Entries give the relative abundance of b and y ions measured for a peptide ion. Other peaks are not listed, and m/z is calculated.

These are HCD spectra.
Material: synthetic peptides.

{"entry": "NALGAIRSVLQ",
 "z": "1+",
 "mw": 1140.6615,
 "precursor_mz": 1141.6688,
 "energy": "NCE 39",
 "mass_to_charge": [147.076, 186.087, 260.160, 299.171, 356.193, 427.230, 540.314, 602.362, 696.415, 715.446, 783.447, 786.483, 843.505, 882.516, 956.589, 995.600, 1027.626],
 "relInt": [23, 79, 23, 69, 83, 100, 19, 19, 49, 10, 21, 5, 8, 18, 5, 24, 6],
 "assignment": ["y1", "b2", "y2", "b3", "b4", "b5", "b6", "y5", "b7", "y6", "b8", "y7", "y8", "b9", "y9", "b10", "y10"]}

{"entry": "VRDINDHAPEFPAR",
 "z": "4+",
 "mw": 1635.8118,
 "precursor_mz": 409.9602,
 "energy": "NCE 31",
 "mass_to_charge": [172.108, 175.119, 245.642, 246.156, 256.177, 299.669, 343.209, 357.182, 371.204, 425.712, 461.230, 462.738, 484.288, 490.277, 509.757, 574.278, 598.331, 633.815, 647.812, 696.339, 713.358, 716.373, 787.410, 850.417, 921.454],
 "relInt": [27, 28, 2, 23, 1, 1, 100, 1, 4, 59, 59, 2, 1, 7, 12, 33, 2, 1, 1, 1, 24, 1, 1, 8, 13],
 "assignment": ["y3++", "y1", "y4++", "y2", "b2", "b5++", "y3", "b6++", "b3", "b7++", "b8++", "y8++", "b4", "y4", "b9++", "b10++", "b5", "y11++", "b11++", "b12++", "b6", "y6", "y7", "b7", "b8"]}

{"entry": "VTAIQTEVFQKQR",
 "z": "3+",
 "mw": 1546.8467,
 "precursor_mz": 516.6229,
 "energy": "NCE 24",
 "mass_to_charge": [175.119, 201.123, 272.160, 303.178, 353.703, 385.245, 403.238, 431.272, 467.759, 513.303, 518.283, 559.331, 582.312, 638.854, 674.373, 706.399, 724.896, 743.393, 805.468, 934.510, 1035.558, 1163.617],
 "relInt": [1, 17, 2, 1, 1, 1, 1, 1, 1, 1, 8, 1, 21, 23, 100, 3, 50, 1, 2, 1, 2, 1],
 "assignment": ["y1", "b2", "b3", "y2", "y5++", "b4", "y6++", "y3", "y7++", "b5", "y8++", "y4", "y9++", "y10++", "y11++", "y5", "y12++", "b7", "y6", "y7", "y8", "y9"]}

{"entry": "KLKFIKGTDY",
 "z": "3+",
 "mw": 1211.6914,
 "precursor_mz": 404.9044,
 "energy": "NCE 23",
 "mass_to_charge": [182.081, 185.644, 242.186, 259.178, 297.108, 315.721, 348.682, 370.281, 379.768, 408.279, 422.216, 455.177, 458.803, 486.263, 516.316, 542.805, 583.272, 630.434, 696.356, 758.529, 843.425],
 "relInt": [43, 1, 3, 1, 4, 1, 1, 2, 2, 1, 1, 1, 5, 1, 100, 5, 7, 2, 2, 1, 1],
 "assignment": ["y1", "b3++", "b2", "b4++", "y2", "b5++", "y6++", "b3", "b6++", "b7++", "y7++", "y4", "b8++", "y8++", "b9++", "y9++", "y5", "b5", "y6", "b6", "y7"]}

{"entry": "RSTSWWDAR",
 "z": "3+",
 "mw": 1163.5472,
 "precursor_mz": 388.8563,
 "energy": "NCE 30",
 "mass_to_charge": [175.119, 244.140, 246.156, 345.188, 361.183, 432.220, 547.262, 618.299, 733.342],
 "relInt": [33, 3, 100, 10, 62, 58, 46, 25, 4],
 "assignment": ["y1", "b2", "y2", "b3", "y3", "b4", "y4", "b5", "y5"]}

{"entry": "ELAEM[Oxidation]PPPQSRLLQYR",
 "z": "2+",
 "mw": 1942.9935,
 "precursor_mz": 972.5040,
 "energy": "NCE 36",
 "mass_to_charge": [175.119, 243.134, 314.171, 338.182, 443.214, 629.357, 677.883, 692.409],
 "relInt": [55, 26, 12, 8, 10, 6, 100, 8],
 "assignment": ["y1", "b2", "b3", "y2", "b4", "y10++", "y11++", "y5"]}

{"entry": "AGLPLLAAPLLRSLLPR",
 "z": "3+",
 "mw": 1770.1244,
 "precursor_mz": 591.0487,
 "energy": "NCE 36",
 "mass_to_charge": [129.066, 175.119, 242.150, 272.172, 339.203, 385.256, 452.287, 532.851, 568.369, 585.372, 603.888, 660.430, 716.972, 765.498, 1064.694],
 "relInt": [1, 8, 4, 4, 3, 1, 2, 16, 20, 3, 59, 100, 45, 58, 3],
 "assignment": ["b2", "y1", "b3", "y2", "b4", "y3", "b5", "y9++", "y10++", "y5", "y11++", "y12++", "y13++", "y14++", "y9"]}

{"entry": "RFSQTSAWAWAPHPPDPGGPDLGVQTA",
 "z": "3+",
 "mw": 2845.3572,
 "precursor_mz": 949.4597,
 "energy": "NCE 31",
 "mass_to_charge": [191.103, 319.161, 418.230, 482.735, 518.254, 519.267, 611.294, 620.315, 646.812, 695.339, 707.347, 763.868, 778.384, 800.415, 812.394, 813.400, 906.439, 918.434, 964.464, 995.471, 1011.511, 1023.982, 1035.501, 1130.022, 1164.556, 1186.564, 1215.075, 1221.580, 1223.590, 1264.609, 1292.617, 1320.643, 1328.638, 1389.670, 1526.729, 1554.755, 1835.861],
 "relInt": [35, 25, 2, 8, 8, 6, 6, 5, 6, 4, 7, 16, 30, 3, 3, 3, 10, 100, 19, 17, 9, 33, 50, 94, 6, 17, 68, 17, 4, 37, 44, 4, 11, 5, 56, 3, 16],
 "assignment": ["y2", "y3", "y4", "b8++", "b9++", "b4", "b10++", "b5", "b11++", "b12++", "b6", "b13++", "b7", "y8", "b14++", "y17++", "y18++", "b16++", "b8", "b18++", "y11", "b19++", "b9", "b21++", "y23++", "b22++", "b23++", "b10", "y13", "b24++", "b11", "y14", "b25++", "b12", "b13", "y16", "b16"]}

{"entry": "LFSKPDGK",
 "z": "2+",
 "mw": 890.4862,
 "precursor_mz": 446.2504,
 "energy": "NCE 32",
 "mass_to_charge": [147.113, 204.134, 261.160, 316.174, 319.161, 348.192, 389.708, 416.214, 544.309, 631.341, 688.366, 778.409],
 "relInt": [19, 44, 13, 2, 4, 2, 19, 100, 11, 79, 9, 43],
 "assignment": ["y1", "y2", "b2", "y6++", "y3", "b3", "y7++", "y4", "y5", "y6", "b6", "y7"]}

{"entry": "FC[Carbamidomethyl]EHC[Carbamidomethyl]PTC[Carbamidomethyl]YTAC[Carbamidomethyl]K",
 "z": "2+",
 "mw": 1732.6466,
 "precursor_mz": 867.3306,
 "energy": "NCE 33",
 "mass_to_charge": [147.113, 307.143, 308.106, 378.181, 437.149, 479.228, 546.688, 574.208, 580.730, 642.292, 649.260, 678.744, 713.781, 734.238, 793.796, 802.322, 903.370, 932.339, 1000.423, 1092.370, 1160.453, 1255.433, 1297.512, 1356.481, 1426.555, 1427.518],
 "relInt": [23, 90, 19, 37, 15, 30, 5, 42, 3, 15, 16, 3, 7, 63, 11, 11, 8, 9, 100, 10, 48, 9, 16, 5, 6, 17],
 "assignment": ["y1", "y2", "b2", "y3", "b3", "y4", "b8++", "b4", "y9++", "y5", "y10++", "b10++", "y11++", "b5", "y12++", "y6", "y7", "b7", "y8", "b8", "y9", "b9", "y10", "b10", "y11", "b11"]}

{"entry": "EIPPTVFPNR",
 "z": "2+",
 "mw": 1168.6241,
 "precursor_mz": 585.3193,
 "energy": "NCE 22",
 "mass_to_charge": [175.119, 243.134, 340.187, 386.215, 415.730, 464.256, 533.283, 632.352, 637.356, 733.399, 830.452, 927.505],
 "relInt": [1, 2, 1, 1, 1, 100, 2, 1, 1, 1, 3, 5],
 "assignment": ["y1", "b2", "b3", "y3", "y7++", "y8++", "y4", "y5", "b6", "y6", "y7", "y8"]}

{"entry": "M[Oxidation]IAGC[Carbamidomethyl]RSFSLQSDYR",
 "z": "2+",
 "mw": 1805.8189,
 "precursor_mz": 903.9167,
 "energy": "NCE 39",
 "mass_to_charge": [175.119, 261.127, 332.164, 338.182, 540.241, 773.857, 781.384, 830.399, 868.416, 1015.484, 1102.516],
 "relInt": [25, 4, 3, 100, 5, 2, 4, 6, 6, 5, 8],
 "assignment": ["y1", "b2", "b3", "y2", "y4", "y13++", "y6", "y14++", "y7", "y8", "y9"]}

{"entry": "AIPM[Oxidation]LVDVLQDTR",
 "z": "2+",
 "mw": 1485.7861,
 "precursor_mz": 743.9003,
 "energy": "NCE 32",
 "mass_to_charge": [175.119, 185.128, 276.167, 282.181, 391.194, 519.252, 542.301, 603.313, 632.336, 641.369, 651.840, 731.405, 846.432, 945.500, 1058.584, 1205.620, 1302.672],
 "relInt": [5, 7, 33, 1, 5, 8, 1, 2, 16, 1, 100, 14, 35, 29, 38, 5, 6],
 "assignment": ["y1", "b2", "y2", "b3", "y3", "y4", "b5", "y10++", "y5", "b6", "y11++", "y6", "y7", "y8", "y9", "y10", "y11"]}

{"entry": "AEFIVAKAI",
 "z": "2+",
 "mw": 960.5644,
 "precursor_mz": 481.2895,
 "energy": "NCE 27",
 "mass_to_charge": [132.102, 201.087, 203.139, 307.715, 331.234, 348.155, 381.250, 402.271, 461.239, 501.340, 560.308, 614.424, 761.492, 830.477, 890.535],
 "relInt": [13, 94, 9, 2, 27, 56, 10, 40, 11, 100, 3, 41, 49, 9, 2],
 "assignment": ["y1", "b2", "y2", "y6++", "y3", "b3", "y7++", "y4", "b4", "y5", "b5", "y6", "y7", "b8", "y8"]}